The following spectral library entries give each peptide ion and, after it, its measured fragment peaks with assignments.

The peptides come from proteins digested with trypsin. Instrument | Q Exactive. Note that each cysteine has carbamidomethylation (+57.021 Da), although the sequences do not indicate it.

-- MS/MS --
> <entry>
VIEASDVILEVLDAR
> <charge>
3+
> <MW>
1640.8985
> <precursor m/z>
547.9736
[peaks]
112.963=8
120.081=32
129.102=7
136.075=14
147.112=9
158.093=7 = y1-17
175.118=26 = y1
185.165=54 = a2
201.122=9
213.159=29 = b2
215.139=10 = IE-28 internal
229.125=8
243.133=13 = IE internal
246.157=100 = y2
304.747=24
342.202=11 = b3
361.183=15 = y3
373.172=11 = ASDV internal
385.135=8
403.142=10 = EASD internal
474.267=33 = y4
502.212=8
562.366=8
573.337=58 = y5
574.333=12
601.284=14
615.293=42 = b6
702.377=96 = y6
714.366=41 = b7
815.465=74 = y7
928.544=14 = y8
Est. probability: 99%

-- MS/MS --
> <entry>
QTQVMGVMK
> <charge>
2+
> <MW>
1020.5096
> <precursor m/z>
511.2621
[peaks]
101.071=45 = a1
104.053=21 = immonium M
110.072=23
120.081=25
129.066=12
129.102=100 = y1-18
130.086=38 = y1-17
136.076=13
140.070=21
145.061=14
147.113=51 = y1
157.097=18 = GV internal
157.134=5
159.092=11
159.113=24
175.119=41
183.113=6
184.108=14
185.092=26
186.087=7
195.077=7
202.118=8 = a2
212.102=20 = b2-18
213.086=7 = b2-17
230.113=8 = b2
258.145=7
272.172=7
278.154=54 = y2
283.171=27
288.138=28 = VMG internal
297.119=14
308.171=19
323.134=42
340.159=6 = b3-18
341.143=25 = b3-17
360.175=7
434.243=43 = y4
440.216=7 = b4-17
452.206=20
466.276=34
481.743=6
490.249=41
498.239=14
502.252=15 = precursor-18^2+
547.767=7
548.276=7
565.279=50 = y5
586.287=5
593.240=12
622.292=7
627.286=32 = b6-18
628.281=8 = b6-17
629.303=6
651.378=6
664.349=30 = y6
698.360=5
719.347=30
720.340=13
726.355=19 = b7-18
735.314=7
766.414=5
775.388=25 = y7-17
792.399=18 = y7
903.404=6
Est. probability: 99%